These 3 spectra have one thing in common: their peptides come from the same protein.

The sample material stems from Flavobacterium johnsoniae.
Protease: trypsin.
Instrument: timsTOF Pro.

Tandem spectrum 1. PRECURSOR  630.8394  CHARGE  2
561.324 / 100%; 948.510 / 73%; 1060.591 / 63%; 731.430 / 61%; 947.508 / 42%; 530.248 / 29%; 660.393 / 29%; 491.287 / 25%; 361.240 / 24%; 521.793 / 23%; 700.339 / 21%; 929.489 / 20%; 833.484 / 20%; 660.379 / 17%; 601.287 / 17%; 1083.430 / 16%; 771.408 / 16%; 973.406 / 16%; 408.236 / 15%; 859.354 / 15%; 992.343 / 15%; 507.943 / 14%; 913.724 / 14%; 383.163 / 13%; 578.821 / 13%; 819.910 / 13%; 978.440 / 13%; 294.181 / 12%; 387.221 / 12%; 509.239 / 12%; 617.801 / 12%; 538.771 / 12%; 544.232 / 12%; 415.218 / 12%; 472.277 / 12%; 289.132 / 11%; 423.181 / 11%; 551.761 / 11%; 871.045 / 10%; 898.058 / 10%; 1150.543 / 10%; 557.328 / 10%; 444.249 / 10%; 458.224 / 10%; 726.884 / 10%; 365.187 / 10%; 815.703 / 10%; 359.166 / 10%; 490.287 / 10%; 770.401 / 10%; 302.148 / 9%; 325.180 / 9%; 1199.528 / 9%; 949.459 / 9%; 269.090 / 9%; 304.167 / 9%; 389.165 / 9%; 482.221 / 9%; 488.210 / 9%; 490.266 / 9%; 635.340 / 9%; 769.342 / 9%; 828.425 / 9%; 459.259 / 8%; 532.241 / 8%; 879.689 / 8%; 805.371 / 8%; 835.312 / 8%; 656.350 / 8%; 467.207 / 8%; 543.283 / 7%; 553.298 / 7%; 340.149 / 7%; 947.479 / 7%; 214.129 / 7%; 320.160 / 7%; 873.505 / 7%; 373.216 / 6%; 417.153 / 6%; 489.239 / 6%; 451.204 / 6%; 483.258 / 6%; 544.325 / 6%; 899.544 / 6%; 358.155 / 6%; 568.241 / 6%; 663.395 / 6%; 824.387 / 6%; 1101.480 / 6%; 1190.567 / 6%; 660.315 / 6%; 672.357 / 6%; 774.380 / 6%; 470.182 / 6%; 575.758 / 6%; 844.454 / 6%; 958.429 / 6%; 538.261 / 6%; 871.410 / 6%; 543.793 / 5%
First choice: AELDTAVAELTK
Confidence: 0.99
What each peak is:
| m/z | ion |
|---|---|
| 361.240 | y(3) |
| 415.218 | AELT internal |
| 472.277 | y(4)-H2O |
| 490.287 | y(4) |
| 521.793 | y(10)-H2O++ |
| 530.248 | b(5) |
| 561.324 | y(5) |
| 601.287 | b(6) |
| 660.393 | y(6) |
| 731.430 | y(7) |
| 929.489 | y(9)-H2O |
| 947.508 | y(9) |
| 1060.591 | y(10) |

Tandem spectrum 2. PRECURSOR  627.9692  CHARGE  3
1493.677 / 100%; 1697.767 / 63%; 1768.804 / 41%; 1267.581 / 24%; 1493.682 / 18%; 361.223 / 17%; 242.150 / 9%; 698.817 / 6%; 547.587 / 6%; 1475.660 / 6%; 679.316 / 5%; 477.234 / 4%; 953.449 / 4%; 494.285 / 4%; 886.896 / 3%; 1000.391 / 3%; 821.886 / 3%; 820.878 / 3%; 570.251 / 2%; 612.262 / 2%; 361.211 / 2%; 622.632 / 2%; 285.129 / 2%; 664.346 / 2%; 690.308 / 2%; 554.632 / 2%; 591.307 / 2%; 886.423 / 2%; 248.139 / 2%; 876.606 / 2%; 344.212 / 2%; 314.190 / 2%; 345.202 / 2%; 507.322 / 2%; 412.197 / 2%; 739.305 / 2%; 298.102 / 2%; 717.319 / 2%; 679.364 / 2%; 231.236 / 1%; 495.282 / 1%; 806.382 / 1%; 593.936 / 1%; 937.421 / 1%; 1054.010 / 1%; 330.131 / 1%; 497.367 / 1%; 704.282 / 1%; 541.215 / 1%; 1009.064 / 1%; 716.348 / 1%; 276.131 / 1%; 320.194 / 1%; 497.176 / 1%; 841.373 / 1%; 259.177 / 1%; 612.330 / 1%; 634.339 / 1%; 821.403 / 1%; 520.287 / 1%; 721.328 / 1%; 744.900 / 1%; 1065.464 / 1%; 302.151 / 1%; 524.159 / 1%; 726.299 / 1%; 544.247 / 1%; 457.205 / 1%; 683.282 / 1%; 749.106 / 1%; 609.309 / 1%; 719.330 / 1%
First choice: IAGFPEGQEAWSDYRR
Confidence: 0.99
What each peak is:
| m/z | ion |
|---|---|
| 242.150 | b(3) |
| 302.151 | GFP internal |
| 314.190 | y(2)-NH3 |
| 477.234 | y(7)++ |
| 494.285 | y(3) |
| 547.587 | y(13)+++ |
| 609.309 | y(4) |
| 612.262 | PEGQEA internal |
| 679.316 | y(5)-NH3 |
| 690.308 | y(11)-NH3++ |
| 698.817 | y(11)++ |
| 820.878 | y(13)++ |
| 1267.581 | y(10) |
| 1475.660 | y(12)-H2O |
| 1493.677 | y(12) |
| 1697.767 | y(14) |
| 1768.804 | y(15) |

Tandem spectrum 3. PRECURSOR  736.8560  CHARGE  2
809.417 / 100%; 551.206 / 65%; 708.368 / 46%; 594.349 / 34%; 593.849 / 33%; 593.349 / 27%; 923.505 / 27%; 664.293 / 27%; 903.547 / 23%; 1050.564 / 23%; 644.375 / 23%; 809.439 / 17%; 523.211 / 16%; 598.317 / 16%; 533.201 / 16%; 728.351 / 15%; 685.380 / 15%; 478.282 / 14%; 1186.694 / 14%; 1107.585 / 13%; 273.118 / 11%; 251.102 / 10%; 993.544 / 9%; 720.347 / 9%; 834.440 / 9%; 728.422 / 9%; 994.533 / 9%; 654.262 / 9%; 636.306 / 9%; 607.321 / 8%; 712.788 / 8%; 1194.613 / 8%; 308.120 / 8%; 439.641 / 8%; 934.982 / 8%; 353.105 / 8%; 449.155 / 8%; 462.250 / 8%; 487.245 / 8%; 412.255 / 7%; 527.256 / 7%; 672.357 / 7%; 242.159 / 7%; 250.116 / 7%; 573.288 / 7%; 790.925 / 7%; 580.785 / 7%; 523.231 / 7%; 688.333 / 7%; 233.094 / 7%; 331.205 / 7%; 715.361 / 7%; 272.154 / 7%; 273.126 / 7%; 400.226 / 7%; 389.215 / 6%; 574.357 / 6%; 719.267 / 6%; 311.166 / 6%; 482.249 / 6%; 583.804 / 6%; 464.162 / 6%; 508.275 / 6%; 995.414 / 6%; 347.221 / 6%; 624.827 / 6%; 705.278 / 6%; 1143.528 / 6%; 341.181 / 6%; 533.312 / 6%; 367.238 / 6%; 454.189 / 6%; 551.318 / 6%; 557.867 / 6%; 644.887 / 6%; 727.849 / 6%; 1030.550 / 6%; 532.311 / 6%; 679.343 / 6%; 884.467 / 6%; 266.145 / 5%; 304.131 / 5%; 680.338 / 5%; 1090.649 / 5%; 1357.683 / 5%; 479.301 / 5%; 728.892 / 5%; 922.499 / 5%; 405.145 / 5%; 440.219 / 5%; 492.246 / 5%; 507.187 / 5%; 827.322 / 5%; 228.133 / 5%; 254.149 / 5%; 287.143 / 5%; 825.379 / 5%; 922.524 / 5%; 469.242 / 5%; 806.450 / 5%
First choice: N[Deamidated]YSGGAITTEFGVR
Confidence: 0.99
What each peak is:
| m/z | ion |
|---|---|
| 251.102 | a(2) |
| 273.118 | SGGA internal |
| 331.205 | y(3) |
| 405.145 | b(4)-H2O |
| 478.282 | y(4) |
| 533.201 | b(6)-H2O |
| 551.206 | b(6) |
| 607.321 | y(5) |
| 664.293 | b(7) |
| 679.343 | y(13)++ |
| 708.368 | y(6) |
| 727.849 | precursor-H2O++ |
| 728.351 | precursor-NH3++ |
| 809.417 | y(7) |
| 922.499 | y(8) |
| 993.544 | y(9) |
| 995.414 | b(10) |
| 1050.564 | y(10) |
| 1107.585 | y(11) |
| 1194.613 | y(12) |
| 1357.683 | y(13) |

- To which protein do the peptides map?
  Susd and RagB outer membrane lipoprotein (SAMN05444388_10227, A0A1M5IBB6).

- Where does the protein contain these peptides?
  AELDTAVAELTK (181-192), IAGFPEGQEAWSDYRR (444-459), NYSGGAITTEFGVR (471-484).

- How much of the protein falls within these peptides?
  42 of 526 residues covered (8%).